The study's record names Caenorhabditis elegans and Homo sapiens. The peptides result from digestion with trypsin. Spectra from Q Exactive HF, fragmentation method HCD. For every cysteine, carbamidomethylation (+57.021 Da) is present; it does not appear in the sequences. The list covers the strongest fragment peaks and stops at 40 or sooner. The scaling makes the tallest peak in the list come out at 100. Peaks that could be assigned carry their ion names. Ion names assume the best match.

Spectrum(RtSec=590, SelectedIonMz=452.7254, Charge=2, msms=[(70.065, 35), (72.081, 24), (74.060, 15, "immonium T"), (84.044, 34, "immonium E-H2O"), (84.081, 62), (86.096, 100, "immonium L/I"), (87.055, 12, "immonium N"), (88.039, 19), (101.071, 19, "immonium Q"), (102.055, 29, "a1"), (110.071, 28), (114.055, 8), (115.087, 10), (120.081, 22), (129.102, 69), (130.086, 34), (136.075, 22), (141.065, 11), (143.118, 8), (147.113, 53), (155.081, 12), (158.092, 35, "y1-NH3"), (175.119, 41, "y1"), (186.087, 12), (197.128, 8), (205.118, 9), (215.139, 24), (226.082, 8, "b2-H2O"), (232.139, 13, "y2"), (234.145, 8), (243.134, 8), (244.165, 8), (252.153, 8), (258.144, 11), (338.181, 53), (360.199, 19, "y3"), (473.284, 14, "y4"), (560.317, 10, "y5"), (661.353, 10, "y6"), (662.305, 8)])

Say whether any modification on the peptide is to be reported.
No.

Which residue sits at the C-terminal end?
R, arginine.

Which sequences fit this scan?
ENTSIQGR (confidence 99%)

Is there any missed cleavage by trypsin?
The peptide contains none.